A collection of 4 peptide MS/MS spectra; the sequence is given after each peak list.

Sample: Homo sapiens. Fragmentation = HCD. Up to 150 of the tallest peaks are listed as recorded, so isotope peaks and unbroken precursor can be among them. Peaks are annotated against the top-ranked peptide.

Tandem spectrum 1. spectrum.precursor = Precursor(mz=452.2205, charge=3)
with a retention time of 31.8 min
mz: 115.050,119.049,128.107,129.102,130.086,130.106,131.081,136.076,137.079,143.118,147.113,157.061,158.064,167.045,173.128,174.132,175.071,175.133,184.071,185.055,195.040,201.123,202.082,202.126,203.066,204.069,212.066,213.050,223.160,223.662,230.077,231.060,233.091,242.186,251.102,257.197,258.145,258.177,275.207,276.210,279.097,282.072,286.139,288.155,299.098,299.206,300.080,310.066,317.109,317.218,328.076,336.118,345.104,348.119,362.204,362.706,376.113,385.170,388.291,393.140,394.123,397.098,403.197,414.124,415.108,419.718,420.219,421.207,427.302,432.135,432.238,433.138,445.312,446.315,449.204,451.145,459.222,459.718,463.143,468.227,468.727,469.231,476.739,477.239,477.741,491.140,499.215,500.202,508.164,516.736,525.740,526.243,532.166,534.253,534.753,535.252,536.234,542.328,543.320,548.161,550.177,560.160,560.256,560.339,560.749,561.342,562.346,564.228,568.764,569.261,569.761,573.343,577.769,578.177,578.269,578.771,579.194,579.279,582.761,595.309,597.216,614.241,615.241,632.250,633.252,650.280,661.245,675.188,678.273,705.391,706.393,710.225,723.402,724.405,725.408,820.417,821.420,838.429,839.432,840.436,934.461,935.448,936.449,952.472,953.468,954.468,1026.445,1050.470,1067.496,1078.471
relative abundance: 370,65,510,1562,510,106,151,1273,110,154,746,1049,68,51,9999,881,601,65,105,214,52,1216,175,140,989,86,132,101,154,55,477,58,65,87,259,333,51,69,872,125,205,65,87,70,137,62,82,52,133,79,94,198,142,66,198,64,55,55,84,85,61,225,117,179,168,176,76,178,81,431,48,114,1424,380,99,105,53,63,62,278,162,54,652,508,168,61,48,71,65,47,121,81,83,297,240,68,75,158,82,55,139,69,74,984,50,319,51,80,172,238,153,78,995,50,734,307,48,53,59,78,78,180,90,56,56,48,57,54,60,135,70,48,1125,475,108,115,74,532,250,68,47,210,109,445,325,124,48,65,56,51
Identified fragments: y1 +K 147.113, y2 +K 275.207, y3 +I 388.291, y4 +G 445.312, y4++ 223.160, y5 +D 560.339, y6 +Y 723.402, y6++ 362.204, y7 +D 838.429, y7++ 419.718, y8 +N 952.472, y8++ 476.739, y9 +D 1067.496, y9++ 534.253, y10++ +S 577.769, b2 +SL 201.123, b3 +S 288.155, b6 +DND 632.250, y1-H2O 129.102, y1-NH3 130.086, y2-H2O 257.197, y2-NH3 258.177, y4-H2O 427.302, y5-H2O 542.328, y6-H2O 705.391, y7-H2O 820.417, y8-H2O 934.461, y8-NH3 935.448, y8-NH3++ 468.227, y9-NH3 1050.470, y9-NH3++ 525.740, y10-H2O++ 568.764, y10-NH3++ 569.261, b4-H2O 385.170, b5-H2O 499.215, b5-NH3 500.202, b6-H2O 614.241, a2 173.128, internal SD-CO 175.071, internal SD-H2O 185.055, internal DN-CO 202.082, internal SD 203.066, internal DN 230.077, internal IK 242.186, internal DY-CO 251.102, internal DY 279.097, internal DGI 286.139, internal SDN-H2O 299.098, internal GIK 299.206, internal SDN 317.109, internal YDG 336.118, internal DND 345.104, internal NDY 393.140, internal DYD 394.123, internal SDND 432.135, internal YDGI 449.204, internal DYDG 451.145, internal DNDY 508.164, immonium Y 136.076, y1-H2O M+1 130.106, immonium Y M+1 137.079, a2 M+1 174.132, a2 M+2 175.133, b2 M+1 202.126, internal SD M+1 204.069, y4++ M+1 223.662, y2 M+1 276.210, y6++ M+1 362.706, y7++ M+1 420.219, internal SDND M+1 433.138, y4 M+1 446.315, y8-NH3++ M+1 468.727, y8-NH3++ M+2 469.231, y8++ M+1 477.239, y8++ M+2 477.741, y9-NH3++ M+1 526.243, y9++ M+1 534.753, y9++ M+2 535.252, y5 M+1 561.342, y5 M+2 562.346, y10-NH3++ M+1 569.761, y10++ M+1 578.269, y10++ M+2 578.771, b6-H2O M+1 615.241, y6-H2O M+1 706.393, y6 M+1 724.405, y6 M+2 725.408, y7-H2O M+1 821.420, y7 M+1 839.432, y7 M+2 840.436, y8-NH3 M+1 936.449, y8 M+1 953.468, y8 M+2 954.468
Shortlist: {"SLSDNDYDGIKK": 0.99}
Chemical formula: C57H91N15O23 | Monoisotopic mass: 1353.6412 Da | Matched intensity: 86% | Observed mass: 1353.640 Da

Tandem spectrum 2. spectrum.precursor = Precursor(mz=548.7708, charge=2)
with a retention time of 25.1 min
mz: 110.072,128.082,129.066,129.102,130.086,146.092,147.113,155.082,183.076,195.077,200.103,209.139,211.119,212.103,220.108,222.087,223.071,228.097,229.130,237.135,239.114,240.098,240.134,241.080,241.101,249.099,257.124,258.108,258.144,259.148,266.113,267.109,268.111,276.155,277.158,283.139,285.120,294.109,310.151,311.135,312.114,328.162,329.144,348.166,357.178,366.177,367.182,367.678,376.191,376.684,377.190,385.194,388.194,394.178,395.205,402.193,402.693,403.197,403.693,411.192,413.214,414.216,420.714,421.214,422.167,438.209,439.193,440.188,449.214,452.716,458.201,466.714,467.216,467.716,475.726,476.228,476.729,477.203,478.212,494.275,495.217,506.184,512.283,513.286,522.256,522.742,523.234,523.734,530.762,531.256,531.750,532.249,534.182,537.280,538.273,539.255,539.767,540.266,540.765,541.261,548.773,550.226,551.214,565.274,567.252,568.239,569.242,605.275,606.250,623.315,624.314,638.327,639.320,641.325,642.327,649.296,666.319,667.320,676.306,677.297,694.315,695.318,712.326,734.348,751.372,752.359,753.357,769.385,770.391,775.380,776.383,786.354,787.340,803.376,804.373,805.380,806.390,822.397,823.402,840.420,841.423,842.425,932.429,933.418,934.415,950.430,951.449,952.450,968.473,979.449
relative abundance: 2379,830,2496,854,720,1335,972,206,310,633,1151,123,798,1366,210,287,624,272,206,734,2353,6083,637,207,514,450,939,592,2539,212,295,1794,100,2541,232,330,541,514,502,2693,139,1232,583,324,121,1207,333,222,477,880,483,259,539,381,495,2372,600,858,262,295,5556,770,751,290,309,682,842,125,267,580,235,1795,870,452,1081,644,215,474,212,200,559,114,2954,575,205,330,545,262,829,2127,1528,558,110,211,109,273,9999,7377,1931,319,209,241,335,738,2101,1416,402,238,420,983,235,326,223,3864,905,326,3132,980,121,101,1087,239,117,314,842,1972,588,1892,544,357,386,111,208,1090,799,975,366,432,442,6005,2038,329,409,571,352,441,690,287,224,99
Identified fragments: y1 +K 147.113, y2 +E 276.155, y3 +H 413.214, y4 +V 512.283, y5 +E 641.325, y6 +Q 769.385, y6++ 385.194, y7 +A 840.420, y7++ 420.714, y8 +Q 968.473, b2 +QQ 257.124, b3 +A 328.162, b8 950.430, y1-H2O 129.102, y1-NH3 130.086, y2-H2O 258.144, y3-H2O 395.205, y4-H2O 494.275, y5-H2O 623.315, y6-H2O 751.372, y6-NH3 752.359, y6-H2O++ 376.191, y6-NH3++ 376.684, y7-NH3 823.402, y8-NH3 951.449, b2-H2O 239.114, b2-NH3 240.098, b3-H2O 310.151, b3-NH3 311.135, b4-H2O 438.209, b4-NH3 439.193, b5-H2O 567.252, b5-NH3 568.239, b6-H2O 666.319, b7-H2O 803.376, b7-H2O++ 402.193, b8-H2O 932.429, b8-H2O++ 466.714, a2 229.130, precursor-H2O++ 539.767, precursor++ 548.773, internal QA 200.103, internal VH-CO 209.139, internal VH 237.135, internal HE-H2O 249.099, internal QE 258.108, internal HE 267.109, internal AQE 329.144, internal EVH-H2O 348.166, internal QEV 357.178, internal EVH 366.177, internal EVHE 495.217, immonium H 110.072, b2-NH3 M+1 241.101, y2-H2O M+1 259.148, internal HE M+1 268.111, y2 M+1 277.158, internal EVH M+1 367.182, b7-H2O++ M+1 402.693, y3 M+1 414.216, y7++ M+1 421.214, b8-H2O++ M+1 467.216, b8-H2O++ M+2 467.716, y4 M+1 513.286, precursor-H2O++ M+1 540.266, precursor-H2O++ M+2 540.765, b5-NH3 M+1 569.242, y5-H2O M+1 624.314, y5 M+1 642.327, b6-H2O M+1 667.320, y6-NH3 M+1 753.357, y6 M+1 770.391, b7-H2O M+1 804.373, y7 M+1 841.423, y7 M+2 842.425, y8-NH3 M+1 952.450
Shortlist: {"QQAQEVHEK": 0.99}
Chemical formula: C45H73N15O17 | Monoisotopic mass: 1095.5309 Da | Matched intensity: 75% | Observed mass: 1095.527 Da

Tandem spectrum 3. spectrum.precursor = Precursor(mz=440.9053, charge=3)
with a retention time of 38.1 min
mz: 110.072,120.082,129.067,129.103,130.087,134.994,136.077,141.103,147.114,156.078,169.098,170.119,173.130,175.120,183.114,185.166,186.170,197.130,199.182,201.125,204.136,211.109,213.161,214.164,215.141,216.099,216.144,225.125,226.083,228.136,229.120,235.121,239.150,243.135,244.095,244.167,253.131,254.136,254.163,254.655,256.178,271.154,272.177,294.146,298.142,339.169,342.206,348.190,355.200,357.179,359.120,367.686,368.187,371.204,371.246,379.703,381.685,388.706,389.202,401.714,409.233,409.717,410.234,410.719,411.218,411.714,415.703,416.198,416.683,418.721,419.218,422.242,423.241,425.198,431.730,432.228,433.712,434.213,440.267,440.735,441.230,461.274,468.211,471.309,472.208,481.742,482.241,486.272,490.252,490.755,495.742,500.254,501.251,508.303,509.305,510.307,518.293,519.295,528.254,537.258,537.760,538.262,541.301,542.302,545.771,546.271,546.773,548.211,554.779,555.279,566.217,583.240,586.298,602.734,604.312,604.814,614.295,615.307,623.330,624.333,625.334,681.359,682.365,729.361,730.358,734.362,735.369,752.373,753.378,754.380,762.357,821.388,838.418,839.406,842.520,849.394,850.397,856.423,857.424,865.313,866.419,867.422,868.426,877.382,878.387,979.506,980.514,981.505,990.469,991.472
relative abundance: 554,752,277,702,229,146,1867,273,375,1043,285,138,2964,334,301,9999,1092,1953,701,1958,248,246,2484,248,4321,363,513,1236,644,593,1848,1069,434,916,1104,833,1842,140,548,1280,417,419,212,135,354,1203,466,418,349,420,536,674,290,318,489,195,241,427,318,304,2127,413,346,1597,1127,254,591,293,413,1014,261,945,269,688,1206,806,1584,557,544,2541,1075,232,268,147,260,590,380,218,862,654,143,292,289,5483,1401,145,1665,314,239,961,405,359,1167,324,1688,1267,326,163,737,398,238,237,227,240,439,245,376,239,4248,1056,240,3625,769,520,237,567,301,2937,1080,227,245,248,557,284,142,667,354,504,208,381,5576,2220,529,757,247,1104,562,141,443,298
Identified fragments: y1 +H 156.078, y2 +P 253.131, y3 +R 409.233, y4 +V 508.303, y4++ 254.655, y5 +D 623.330, y6 +E 752.373, y7 +N 866.419, y7++ 433.712, y8 +L 979.506, y8++ 490.252, y9++ +E 554.779, y10++ +V 604.312, b2 +LV 213.161, b3 +E 342.206, y2-H2O 235.121, y6-H2O 734.362, y6-H2O++ 367.686, y7-NH3 849.394, y7-NH3++ 425.198, y8-NH3++ 481.742, y9-H2O++ 545.771, a2 185.166, internal VE-CO 201.125, internal VE-H2O 211.109, internal EL-CO 215.141, internal NE-CO 216.099, internal EL-H2O 225.125, internal NE-H2O 226.083, internal LN 228.136, internal VE 229.120, internal EL 243.135, internal NE 244.095, internal RP 254.163, internal VR 256.178, internal ELN-H2O 339.169, internal ELN 357.179, internal NED 359.120, internal DVR 371.204, internal LNED 472.208, immonium H 110.072, a2 M+1 186.170, b2 M+1 214.164, internal EL-CO M+1 216.144, y2 M+1 254.136, y6-H2O++ M+1 368.187, y3 M+1 410.234, y7++ M+1 434.213, y8-NH3++ M+1 482.241, y8++ M+1 490.755, y4 M+1 509.305, y4 M+2 510.307, y9-H2O++ M+1 546.271, y9-H2O++ M+2 546.773, y9++ M+1 555.279, y10++ M+1 604.814, y5 M+1 624.333, y5 M+2 625.334, y6-H2O M+1 735.369, y6 M+1 753.378, y6 M+2 754.380, y7-NH3 M+1 850.397, y7 M+1 867.422, y7 M+2 868.426, y8 M+1 980.514
Shortlist: {"LVELNEDVRPH": 0.99}
Chemical formula: C57H93N17O19 | Monoisotopic mass: 1319.6834 Da | Matched intensity: 62% | Observed mass: 1319.694 Da

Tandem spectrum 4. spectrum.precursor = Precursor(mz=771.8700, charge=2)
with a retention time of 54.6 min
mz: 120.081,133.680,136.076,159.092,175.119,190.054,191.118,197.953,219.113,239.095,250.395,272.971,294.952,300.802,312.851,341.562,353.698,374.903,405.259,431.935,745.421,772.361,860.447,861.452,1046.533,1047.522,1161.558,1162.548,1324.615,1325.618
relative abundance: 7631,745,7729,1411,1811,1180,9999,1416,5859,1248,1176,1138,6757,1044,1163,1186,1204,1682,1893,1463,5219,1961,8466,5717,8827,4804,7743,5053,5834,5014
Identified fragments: y1 +R 175.119, y6 745.421, y7 +D 860.447, y8 +W 1046.533, y9 +D 1161.558, y10 +Y 1324.615, b2 +AF 219.113, a2 191.118, immonium F 120.081, immonium Y 136.076, immonium W 159.092, y7 M+1 861.452, y10 M+1 1325.618
Shortlist: {"AFYDWDNTELIR": 0.90}
Chemical formula: C71H99N17O22 | Monoisotopic mass: 1541.7151 Da | Matched intensity: 70% | Observed mass: 1541.725 Da